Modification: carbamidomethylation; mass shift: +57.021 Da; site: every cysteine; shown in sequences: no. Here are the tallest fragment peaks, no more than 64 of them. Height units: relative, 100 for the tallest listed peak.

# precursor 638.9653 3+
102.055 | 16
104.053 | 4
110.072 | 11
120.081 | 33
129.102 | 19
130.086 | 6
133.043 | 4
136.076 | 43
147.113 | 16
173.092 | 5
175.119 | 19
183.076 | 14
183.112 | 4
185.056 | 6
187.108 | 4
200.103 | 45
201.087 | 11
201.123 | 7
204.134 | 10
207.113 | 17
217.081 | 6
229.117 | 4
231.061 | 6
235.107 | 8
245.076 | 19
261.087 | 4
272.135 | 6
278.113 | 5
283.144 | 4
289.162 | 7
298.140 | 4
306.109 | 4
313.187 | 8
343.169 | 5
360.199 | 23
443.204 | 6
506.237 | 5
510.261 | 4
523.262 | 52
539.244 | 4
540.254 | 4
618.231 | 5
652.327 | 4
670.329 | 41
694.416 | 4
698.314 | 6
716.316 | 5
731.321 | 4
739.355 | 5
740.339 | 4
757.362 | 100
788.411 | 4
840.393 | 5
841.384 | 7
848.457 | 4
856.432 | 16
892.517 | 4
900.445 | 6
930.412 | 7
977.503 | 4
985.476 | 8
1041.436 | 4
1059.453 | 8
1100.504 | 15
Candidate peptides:
1) AQLGN(deam)GSSVDEVSFYANR (0.99)
PTMs: deamidation on N5 | Share of listed intensity explained: 74% | Source protein: A-kinase anchor protein 3 (AKAP3, O75969) | Protein's organism: Homo sapiens | Precursor neutral mass: 1913.874 Da | Order not shown by the fragments: A1-Q2, G4-S8
Fragment ions:
  757.36 y6
  523.26 y4
  200.10 b2
  136.08 imm(Y)
  670.33 y5
  120.08 imm(F)
  360.20 y3
  245.08 int. DE
  175.12 y1
  207.11 int. SF-CO
  856.43 y7
  102.06 imm(E)
  1100.50 y9
  183.08 b2-NH3
  235.11 int. SF
  985.48 y8
  1059.45 b11
  313.19 b3
  201.12 int. EV-CO
  930.41 b10
  289.16 y2
  272.14 y2-NH3
  698.31 b8-H2O
  217.08 int. DE-CO
  506.24 y4-NH3
  343.17 y3-NH3
  716.32 b8
  739.36 y6-H2O
  187.11 int. SV
  229.12 int. EV
  740.34 y6-NH3

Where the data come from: Taxonomy: Homo sapiens. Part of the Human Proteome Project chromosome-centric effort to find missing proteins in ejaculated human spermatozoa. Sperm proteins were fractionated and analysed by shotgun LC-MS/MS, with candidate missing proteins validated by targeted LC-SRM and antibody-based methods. The proteins underwent trypsin digestion. Fragmentation was carried out by HCD.